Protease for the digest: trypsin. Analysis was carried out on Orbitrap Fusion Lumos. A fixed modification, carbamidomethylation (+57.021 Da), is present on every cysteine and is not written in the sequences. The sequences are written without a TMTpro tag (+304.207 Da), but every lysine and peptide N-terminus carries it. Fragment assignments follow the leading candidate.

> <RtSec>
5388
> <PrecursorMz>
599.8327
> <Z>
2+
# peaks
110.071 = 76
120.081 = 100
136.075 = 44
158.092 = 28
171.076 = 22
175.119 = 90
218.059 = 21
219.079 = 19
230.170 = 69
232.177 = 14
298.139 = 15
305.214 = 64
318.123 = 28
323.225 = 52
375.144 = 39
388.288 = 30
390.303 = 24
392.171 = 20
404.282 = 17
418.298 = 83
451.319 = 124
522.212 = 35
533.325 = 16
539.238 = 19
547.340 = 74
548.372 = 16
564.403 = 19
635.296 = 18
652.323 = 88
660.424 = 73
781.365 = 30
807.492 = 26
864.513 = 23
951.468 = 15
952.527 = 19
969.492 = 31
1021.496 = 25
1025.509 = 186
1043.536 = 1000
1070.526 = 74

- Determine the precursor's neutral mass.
  1197.651 Da [(m/z − 1.00728) × 2].

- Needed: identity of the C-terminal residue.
  That is arginine (R).

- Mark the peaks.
    175.119 y1
  392.171 y3
  539.238 y4
  652.323 y5
  781.365 y6
  418.298 b1
  547.340 b2
  660.424 b3
  807.492 b4
  864.513 b5
  158.092 y1-NH3
  318.123 y2-NH3
  375.144 y3-NH3
  522.212 y4-NH3
  635.296 y5-NH3
  390.303 a1
  120.081 Imm-F
  305.214 cleaved tag

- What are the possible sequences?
  LELFGCR
Reliability: very high
Competing matches: none

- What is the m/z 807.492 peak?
  At m/z 807.492 the ion is b4, which denotes the first 4 residues (LELF), charge 1+.

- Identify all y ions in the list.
  y1, y3, y4, y5 and y6.